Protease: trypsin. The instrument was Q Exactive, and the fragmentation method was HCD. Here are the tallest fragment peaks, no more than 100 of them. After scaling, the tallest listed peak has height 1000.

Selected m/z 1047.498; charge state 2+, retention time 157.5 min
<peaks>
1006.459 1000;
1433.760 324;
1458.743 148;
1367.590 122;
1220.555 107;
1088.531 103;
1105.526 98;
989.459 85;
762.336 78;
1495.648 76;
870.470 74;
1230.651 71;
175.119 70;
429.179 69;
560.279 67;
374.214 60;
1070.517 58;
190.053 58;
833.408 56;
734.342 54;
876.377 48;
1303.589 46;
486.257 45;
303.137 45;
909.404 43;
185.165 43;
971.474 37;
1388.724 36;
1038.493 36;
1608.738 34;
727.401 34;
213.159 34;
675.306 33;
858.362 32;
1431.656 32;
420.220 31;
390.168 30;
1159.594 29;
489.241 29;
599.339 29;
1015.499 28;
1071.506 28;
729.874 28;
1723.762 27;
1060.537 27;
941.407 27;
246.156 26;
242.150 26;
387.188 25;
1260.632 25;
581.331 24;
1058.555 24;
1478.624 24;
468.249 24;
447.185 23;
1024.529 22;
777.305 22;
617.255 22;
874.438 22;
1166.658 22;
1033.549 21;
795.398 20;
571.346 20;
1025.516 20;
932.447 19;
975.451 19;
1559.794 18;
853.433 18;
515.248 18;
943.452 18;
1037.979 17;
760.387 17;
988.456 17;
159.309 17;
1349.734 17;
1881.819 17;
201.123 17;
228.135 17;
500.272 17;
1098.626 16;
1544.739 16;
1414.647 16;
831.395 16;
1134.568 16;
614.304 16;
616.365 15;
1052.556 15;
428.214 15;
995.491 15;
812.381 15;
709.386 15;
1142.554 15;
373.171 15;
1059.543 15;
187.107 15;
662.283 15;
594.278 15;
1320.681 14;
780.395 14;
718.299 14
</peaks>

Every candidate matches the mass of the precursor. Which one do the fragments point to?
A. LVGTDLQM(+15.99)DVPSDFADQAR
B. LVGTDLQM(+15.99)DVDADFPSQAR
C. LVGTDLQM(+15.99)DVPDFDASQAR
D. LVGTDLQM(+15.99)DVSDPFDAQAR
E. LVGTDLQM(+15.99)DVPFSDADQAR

Answer: E
Matched b and y ions stand at 22 for A, 19 for B, 20 for C, 20 for D and 24 for E.

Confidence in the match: near certain
Peak assignments: 175.119: y1, 185.165: a2, 213.159: b2, 242.150: int LQ, 246.156: y2, 373.171: int VGTD, 374.214: y3, 387.188: int GTDL, 447.185: int PFSD, 468.249: b5-H2O, 486.257: b5, 489.241: y4, 560.279: y5, 571.346: a6, 581.331: b6-H2O, 599.339: b6, 675.306: y6, 709.386: b7-H2O, 727.401: b7, 762.336: y7, 874.438: b8, 909.404: y8, 941.407: y17++, 988.456: y9-H2O, 989.459: b9, 1006.459: y9, 1015.499: prec-CH4SO++, 1024.529: b10-CH4SO, 1038.493: prec-H2O++, 1060.537: a10, 1070.517: b10-H2O, 1071.506: b10-NH3, 1088.531: b10, 1105.526: y10, 1220.555: y11, 1303.589: y12-CH4SO, 1367.590: y12, 1431.656: y13-CH4SO, 1478.624: y13-NH3, 1495.648: y13, 1544.739: y14-CH4SO, 1608.738: y14, 1723.762: y15, 1881.819: y17